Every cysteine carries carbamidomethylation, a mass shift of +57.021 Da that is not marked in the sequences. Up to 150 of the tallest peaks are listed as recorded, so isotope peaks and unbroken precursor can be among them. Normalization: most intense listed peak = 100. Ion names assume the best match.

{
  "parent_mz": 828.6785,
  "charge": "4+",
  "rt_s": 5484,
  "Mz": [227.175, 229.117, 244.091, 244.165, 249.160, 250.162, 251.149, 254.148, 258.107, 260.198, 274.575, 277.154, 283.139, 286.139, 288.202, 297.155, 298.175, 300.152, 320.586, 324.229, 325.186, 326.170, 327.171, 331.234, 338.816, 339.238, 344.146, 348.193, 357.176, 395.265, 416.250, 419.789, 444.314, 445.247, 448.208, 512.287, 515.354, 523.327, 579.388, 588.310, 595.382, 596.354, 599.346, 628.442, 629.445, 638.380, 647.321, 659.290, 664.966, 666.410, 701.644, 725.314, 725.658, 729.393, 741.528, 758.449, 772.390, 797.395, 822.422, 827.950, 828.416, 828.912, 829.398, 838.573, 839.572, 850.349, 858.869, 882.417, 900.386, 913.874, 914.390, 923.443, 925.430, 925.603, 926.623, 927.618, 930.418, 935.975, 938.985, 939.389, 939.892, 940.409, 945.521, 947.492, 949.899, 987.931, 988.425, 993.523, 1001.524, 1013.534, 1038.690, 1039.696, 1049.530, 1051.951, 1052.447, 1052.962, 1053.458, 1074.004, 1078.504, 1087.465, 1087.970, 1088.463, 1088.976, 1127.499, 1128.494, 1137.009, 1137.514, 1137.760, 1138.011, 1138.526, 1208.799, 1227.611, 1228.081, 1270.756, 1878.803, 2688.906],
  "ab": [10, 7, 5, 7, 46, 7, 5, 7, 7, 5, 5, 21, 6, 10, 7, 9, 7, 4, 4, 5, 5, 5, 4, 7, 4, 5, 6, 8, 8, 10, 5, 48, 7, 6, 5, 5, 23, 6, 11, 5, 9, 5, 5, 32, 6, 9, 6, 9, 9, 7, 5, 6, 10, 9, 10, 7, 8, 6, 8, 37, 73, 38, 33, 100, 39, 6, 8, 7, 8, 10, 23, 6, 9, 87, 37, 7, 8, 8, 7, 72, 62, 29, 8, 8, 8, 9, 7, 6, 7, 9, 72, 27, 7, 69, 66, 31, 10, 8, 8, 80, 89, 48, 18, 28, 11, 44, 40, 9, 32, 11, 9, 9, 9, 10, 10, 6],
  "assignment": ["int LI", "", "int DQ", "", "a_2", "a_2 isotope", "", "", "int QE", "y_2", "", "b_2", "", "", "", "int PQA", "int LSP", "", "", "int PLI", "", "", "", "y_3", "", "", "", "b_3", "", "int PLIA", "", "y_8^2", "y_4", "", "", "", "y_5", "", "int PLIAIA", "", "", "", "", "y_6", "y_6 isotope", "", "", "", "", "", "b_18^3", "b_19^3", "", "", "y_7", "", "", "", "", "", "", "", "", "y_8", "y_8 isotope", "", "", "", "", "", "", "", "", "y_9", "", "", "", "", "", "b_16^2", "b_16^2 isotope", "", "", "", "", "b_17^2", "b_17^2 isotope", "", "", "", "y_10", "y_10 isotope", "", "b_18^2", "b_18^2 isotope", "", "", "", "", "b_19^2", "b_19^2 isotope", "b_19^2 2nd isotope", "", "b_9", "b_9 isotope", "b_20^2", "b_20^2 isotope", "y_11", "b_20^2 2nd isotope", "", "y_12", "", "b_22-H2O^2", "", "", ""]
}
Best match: LYAESYERDPSGHDQEPQAVLSPLIAIALK picked at isotope +1
ID confidence: 90%
Calculated monoisotopic mass: 3309.6881 Da | Explained intensity: 63% | Backbone bonds with an ion: 16 of 29 | Protein's organism: Homo sapiens | Order not shown by the fragments: L1-Y2, E4-D9, P10-E16, L29-K30

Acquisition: In terms of species, the sample is from Homo sapiens. Conditions of this sample: material: lung tissue; clinical group: lung adenocarcinoma tumor; method: nanoLC-MS/MS, Q Exactive Plus, data-dependent, label-free. The digest was prepared with trypsin. Fragmentation used: HCD.